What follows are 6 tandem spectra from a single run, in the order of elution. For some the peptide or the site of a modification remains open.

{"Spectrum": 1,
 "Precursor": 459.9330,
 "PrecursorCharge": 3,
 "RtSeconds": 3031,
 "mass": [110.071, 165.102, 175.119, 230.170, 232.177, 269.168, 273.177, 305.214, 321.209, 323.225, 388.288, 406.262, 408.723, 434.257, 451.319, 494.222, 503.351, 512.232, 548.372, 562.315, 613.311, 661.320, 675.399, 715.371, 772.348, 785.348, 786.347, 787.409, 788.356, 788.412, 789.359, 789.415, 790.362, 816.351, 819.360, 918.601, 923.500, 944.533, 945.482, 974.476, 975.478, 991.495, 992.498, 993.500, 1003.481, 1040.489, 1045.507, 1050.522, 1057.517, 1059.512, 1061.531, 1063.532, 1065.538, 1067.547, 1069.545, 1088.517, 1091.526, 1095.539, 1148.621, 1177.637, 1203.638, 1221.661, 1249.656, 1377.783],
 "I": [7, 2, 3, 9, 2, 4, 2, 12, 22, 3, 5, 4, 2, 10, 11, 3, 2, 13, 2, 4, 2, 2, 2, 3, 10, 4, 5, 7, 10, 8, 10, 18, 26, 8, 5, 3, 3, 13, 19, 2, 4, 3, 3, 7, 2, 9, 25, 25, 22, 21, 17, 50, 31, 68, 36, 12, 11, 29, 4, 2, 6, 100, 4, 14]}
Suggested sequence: [TMTpro]-EAGITEK[TMTpro], carrying a sodium ion in place of a proton (+21.982 Da) at an undetermined site [30%]
Peaks accounted for:
  305.214 intact tag
  406.262 a1
  434.257 b1
  451.319 y1
  562.315 b3
  675.399 b4
  944.533 y6
  1377.783 precursor

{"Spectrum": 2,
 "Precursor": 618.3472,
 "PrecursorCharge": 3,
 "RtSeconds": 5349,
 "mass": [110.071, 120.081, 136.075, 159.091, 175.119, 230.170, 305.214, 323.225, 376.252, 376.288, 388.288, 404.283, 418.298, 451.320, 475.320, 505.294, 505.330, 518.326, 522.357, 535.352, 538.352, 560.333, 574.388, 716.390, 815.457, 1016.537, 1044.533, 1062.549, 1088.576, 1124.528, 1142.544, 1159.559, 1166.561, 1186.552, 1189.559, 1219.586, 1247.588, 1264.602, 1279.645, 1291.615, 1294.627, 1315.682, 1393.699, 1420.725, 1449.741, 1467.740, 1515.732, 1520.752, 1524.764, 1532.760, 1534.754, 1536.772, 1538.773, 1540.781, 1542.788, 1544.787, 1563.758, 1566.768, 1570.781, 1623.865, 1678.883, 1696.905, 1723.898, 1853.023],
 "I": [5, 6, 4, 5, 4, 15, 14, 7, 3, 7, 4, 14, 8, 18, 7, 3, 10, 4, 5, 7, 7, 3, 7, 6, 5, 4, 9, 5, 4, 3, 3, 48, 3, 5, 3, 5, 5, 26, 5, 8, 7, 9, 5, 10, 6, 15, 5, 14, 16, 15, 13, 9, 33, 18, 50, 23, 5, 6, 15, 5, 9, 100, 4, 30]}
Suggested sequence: [TMTpro]-VAVIQFSEDSK[TMTpro] with a sodium ion in place of a proton (+21.982 Da); the site is not settled [40%]
Peaks accounted for:
  120.081 F immonium
  305.214 intact tag
  376.288 a1
  404.283 b1
  451.320 y1
  475.320 b2
  538.352 y2
  574.388 b3
  1166.561 y7
  1279.645 y8
  1315.682 b9
  1449.741 y10
  1853.023 precursor

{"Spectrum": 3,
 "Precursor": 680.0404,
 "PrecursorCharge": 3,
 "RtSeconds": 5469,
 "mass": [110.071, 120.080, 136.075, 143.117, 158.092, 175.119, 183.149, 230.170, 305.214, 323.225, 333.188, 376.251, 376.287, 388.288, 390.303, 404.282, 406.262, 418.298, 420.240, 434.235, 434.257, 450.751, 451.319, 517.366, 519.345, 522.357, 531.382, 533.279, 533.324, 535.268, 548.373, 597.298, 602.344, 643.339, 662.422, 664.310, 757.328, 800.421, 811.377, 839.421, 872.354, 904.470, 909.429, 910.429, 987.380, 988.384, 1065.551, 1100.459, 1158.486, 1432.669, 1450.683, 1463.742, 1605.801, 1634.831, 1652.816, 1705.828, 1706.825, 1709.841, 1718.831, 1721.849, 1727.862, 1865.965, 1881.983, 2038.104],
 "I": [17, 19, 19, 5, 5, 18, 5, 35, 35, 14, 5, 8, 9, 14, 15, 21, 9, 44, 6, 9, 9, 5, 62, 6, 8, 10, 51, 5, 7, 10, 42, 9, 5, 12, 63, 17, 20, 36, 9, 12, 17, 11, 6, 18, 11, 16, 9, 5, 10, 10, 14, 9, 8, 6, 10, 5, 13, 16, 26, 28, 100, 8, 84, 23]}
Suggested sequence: [TMTpro]-VINLNDNTFTEK[TMTpro] and a sodium ion in place of a proton (+21.982 Da), position not fixed by the fragments [40%]
Peaks accounted for:
  120.080 F immonium
  305.214 intact tag
  376.287 a1
  404.282 b1
  451.319 y1
  517.366 b2
  533.279 y6++
  602.344 y2
  1065.551 y6
  1634.831 y11
  2038.104 precursor

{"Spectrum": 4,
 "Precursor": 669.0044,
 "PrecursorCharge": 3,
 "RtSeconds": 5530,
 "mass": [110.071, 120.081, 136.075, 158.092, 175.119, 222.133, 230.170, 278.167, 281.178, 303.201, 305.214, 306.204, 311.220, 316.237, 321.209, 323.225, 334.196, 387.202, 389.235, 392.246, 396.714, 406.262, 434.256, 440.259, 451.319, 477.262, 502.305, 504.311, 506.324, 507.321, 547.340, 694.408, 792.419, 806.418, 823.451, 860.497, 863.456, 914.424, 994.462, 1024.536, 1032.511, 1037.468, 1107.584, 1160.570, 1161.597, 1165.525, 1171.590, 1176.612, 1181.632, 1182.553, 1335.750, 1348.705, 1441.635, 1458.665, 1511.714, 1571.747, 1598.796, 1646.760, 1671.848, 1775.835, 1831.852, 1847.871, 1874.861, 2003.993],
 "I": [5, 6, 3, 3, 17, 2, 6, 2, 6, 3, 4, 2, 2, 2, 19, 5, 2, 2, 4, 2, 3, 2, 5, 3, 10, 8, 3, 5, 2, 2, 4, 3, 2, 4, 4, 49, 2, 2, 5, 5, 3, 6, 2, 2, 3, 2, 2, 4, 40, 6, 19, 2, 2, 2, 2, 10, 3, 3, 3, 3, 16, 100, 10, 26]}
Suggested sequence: [TMTpro]-EIFEQPESVVNTMR, carrying a sodium ion in place of a proton (+21.982 Da) at an undetermined site [90%]
Taxon: Mus musculus
Peaks accounted for:
  120.081 F immonium
  158.092 y1-NH3
  175.119 y1
  305.214 intact tag
  406.262 a1
  434.256 b1
  547.340 b2
  694.408 b3
  806.418 y7
  823.451 b4
  1037.468 y9-NH3
  1165.525 y10-NH3
  1182.553 y10
  1441.635 y12-NH3
  1458.665 y12
  1571.747 y13
  1598.796 b11

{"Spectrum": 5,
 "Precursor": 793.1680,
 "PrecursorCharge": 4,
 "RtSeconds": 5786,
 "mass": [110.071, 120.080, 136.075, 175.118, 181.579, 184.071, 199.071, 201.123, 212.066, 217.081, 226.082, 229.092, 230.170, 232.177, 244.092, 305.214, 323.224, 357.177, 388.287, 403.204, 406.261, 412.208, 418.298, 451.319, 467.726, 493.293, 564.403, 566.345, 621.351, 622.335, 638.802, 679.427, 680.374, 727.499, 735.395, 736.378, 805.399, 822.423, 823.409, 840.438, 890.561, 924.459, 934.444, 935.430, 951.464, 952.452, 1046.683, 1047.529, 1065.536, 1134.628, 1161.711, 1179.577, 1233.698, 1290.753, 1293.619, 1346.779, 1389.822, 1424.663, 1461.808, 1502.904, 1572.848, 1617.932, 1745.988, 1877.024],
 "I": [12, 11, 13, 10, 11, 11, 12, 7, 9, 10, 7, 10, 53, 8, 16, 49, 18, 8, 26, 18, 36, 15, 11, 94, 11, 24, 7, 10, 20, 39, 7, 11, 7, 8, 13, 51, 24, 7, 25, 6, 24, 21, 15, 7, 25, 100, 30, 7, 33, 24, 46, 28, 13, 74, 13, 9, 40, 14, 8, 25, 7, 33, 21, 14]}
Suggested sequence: [TMTpro]-TSQN[Deamidated]SELNNMQDLVEDYK[TMTpro]K[TMTpro] [90%]; [TMTpro]-TSQ[Deamidated]NSELNNMQDLVEDYK[TMTpro]K[TMTpro] [5%]
Localization is not certain.
Precursor mass error: -0.0 ppm
Taxon: Homo sapiens
Peaks accounted for (first sequence):
  136.075 Y immonium
  199.071 int SE-H2O
  217.081 int SE
  229.092 int NN
  244.092 int QN[Deamidated]
  305.214 intact tag
  357.177 int ELN
  406.261 b1
  451.319 y1
  493.293 b2
  621.351 b3
  736.378 b4
  805.399 b5-H2O
  823.409 b5
  840.438 int EDYK[TMTpro]
  924.459 a6
  934.444 b6-H2O
  935.430 b6-NH3
  952.452 b6
  1046.683 y3
  1047.529 b7-H2O
  1065.536 b7
  1161.711 y4
  1179.577 b8
  1290.753 y5
  1293.619 b9
  1389.822 y6
  1424.663 b10
  1502.904 y7
  1617.932 y8
  1745.988 y9
  1877.024 y10

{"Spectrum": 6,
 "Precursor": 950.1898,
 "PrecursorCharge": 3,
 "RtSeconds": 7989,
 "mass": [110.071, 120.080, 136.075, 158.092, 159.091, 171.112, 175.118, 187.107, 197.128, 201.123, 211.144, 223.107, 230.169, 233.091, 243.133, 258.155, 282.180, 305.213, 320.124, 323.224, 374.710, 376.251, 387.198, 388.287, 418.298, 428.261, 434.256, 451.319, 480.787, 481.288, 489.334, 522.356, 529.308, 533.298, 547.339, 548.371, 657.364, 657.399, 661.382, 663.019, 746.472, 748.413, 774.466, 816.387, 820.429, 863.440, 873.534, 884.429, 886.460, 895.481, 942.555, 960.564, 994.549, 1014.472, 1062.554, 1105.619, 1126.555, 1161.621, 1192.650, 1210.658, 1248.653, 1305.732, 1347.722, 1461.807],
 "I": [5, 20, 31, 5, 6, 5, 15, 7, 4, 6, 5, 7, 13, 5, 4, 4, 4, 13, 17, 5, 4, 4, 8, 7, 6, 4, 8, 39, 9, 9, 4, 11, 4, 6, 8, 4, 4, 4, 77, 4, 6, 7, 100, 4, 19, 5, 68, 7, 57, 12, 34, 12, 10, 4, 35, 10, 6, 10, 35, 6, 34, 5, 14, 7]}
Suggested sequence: [TMTpro]-ELNIVSYSLLVSVLEYQTAVM[Oxidation]R isolated at M+1 [90%]
Taxon: Mus musculus
Peaks accounted for:
  136.075 Y immonium
  158.092 y1-NH3
  171.112 int AV
  175.118 y1
  187.107 int VS
  201.123 int SL
  243.133 int LE
  258.155 y2-CH4SO
  305.213 intact tag
  428.261 y4-CH4SO
  434.256 b1
  529.308 y5-CH4SO
  547.339 b2
  657.364 y6-CH4SO
  661.382 b3
  746.472 a4
  774.466 b4
  820.429 y7-CH4SO
  873.534 b5
  884.429 y7
  942.555 b6-H2O
  960.564 b6
  1062.554 y9-CH4SO
  1105.619 b7-H2O
  1126.555 y9
  1161.621 y10-CH4SO
  1192.650 b8-H2O
  1210.658 b8
  1248.653 y11-CH4SO
  1305.732 b9-H2O
  1347.722 y12-CH4SO

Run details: Species sampled: Mus musculus. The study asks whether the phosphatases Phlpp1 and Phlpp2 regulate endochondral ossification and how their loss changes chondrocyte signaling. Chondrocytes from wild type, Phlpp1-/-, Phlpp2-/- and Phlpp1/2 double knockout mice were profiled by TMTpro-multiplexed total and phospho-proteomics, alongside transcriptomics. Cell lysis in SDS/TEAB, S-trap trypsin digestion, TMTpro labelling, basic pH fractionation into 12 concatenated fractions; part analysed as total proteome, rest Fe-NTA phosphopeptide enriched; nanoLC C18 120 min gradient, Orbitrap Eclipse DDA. Sample details: material: chondrocytes; extract: total protein (unenriched); fraction: 09. The digest was prepared with trypsin.